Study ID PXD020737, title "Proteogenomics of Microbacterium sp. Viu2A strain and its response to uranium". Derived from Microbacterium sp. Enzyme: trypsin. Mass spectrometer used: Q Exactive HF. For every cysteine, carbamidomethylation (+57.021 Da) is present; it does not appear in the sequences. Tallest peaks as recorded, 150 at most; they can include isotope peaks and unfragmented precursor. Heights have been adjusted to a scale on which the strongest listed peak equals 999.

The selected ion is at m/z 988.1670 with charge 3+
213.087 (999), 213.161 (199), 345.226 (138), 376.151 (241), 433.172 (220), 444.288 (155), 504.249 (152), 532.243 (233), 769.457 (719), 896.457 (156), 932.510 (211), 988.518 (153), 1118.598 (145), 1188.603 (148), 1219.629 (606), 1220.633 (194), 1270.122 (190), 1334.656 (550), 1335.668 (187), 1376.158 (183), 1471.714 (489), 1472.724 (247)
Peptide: IVPDYGVEFTGLTVHDTGEYPVEVGIR
Confidence in the match: 0.90
Formula: C135H204N32O43; Calculated mass: 2961.4760 Da; Mass error: +1.1 ppm; Share of listed intensity explained: 85%; Bond coverage: 9 of 26; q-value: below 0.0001; Neutral mass: 2961.479 Da
Fragment assignments:
y3 345.226
y4 444.288
y7 769.457
y8 932.510
y10 1118.598
y11 1219.629
y12 1334.656
y13 1471.714
b2 213.161
int. PD 213.087
int. PDY 376.151
int. PDYG 433.172
int. PDYGV 532.243
y11 M+1 1220.633
y12 M+1 1335.668
y13 M+1 1472.724